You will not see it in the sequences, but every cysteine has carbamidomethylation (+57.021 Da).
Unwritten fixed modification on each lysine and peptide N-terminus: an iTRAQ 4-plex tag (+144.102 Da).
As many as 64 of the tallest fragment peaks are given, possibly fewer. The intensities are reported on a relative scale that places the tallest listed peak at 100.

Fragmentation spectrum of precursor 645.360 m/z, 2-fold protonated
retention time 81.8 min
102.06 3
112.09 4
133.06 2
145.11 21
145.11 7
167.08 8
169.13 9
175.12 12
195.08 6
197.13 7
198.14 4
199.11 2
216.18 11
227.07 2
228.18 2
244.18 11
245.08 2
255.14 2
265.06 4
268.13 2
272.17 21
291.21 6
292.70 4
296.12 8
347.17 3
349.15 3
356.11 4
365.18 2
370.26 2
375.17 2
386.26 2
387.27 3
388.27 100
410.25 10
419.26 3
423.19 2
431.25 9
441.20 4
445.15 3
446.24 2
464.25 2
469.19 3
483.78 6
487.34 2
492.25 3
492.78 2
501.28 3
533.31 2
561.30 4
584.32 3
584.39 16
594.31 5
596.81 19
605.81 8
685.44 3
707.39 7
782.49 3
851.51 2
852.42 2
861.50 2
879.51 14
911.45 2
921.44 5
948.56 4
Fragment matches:
291.21	y1+ +K
388.27	y2+ +P
487.34	y3+ +V
584.39	y4+ +P
292.70	y4++
685.44	y5+ +T
782.49	y6+ +P
244.18	b1+ +V
370.26	y2-H2O+
851.51	y7-H3PO4+
948.56	y8-H3PO4+
410.25	b3-H3PO4+
216.18	a1+
145.11	tag ion
Candidate peptides:
  VPS[+79.9663]PTPVPK (99%)
Mods: phosphorylation on S3
Chemical formula: C51[13C]6H97N12[15N]2O17P
Theoretical neutral mass: 1288.7036 Da
Bond coverage: 7 of 8
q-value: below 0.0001
Protein match: Serine/arginine repetitive matrix protein 2 (Srrm2, Q8BTI8)
Position in protein: 2533-2541
Measured neutral mass: 1288.705 Da

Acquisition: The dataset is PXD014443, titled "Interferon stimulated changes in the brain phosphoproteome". The origin of the sample is Mus musculus. Sample conditions: material: primary astrocytes; extract: singly phosphorylated peptides; fraction: 2. The digesting enzyme was trypsin. Instrument = Q Exactive.